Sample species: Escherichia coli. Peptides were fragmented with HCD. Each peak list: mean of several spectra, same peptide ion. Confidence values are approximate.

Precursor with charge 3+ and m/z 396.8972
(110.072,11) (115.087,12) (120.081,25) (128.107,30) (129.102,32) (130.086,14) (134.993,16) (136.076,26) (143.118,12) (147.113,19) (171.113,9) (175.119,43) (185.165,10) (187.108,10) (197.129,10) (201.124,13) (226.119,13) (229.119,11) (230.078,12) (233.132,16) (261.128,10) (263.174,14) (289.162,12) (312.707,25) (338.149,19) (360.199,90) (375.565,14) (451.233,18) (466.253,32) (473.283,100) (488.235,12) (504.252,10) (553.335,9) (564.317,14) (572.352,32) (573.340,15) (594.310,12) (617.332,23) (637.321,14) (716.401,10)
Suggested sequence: M(ox)LDKIVIANR
Match probability: 0.99
PTMs: oxidation on M1; Chemical formula: C51H93N15O15S; Calculated monoisotopic mass: 1187.6696 Da
Ion assignments:
* 175.119 = y1
* 197.129 = b2-CH4SO
* 201.124 = internal-LD-CO
* 229.119 = internal-LD
* 233.132 = a2
* 261.128 = b2
* 289.162 = y2
* 360.199 = y3
* 375.565 = precursor-CH4SO+++
* 473.283 = y4
* 504.252 = b4
* 553.335 = b5-CH4SO
* 572.352 = y5
* 617.332 = b5
* 716.401 = b6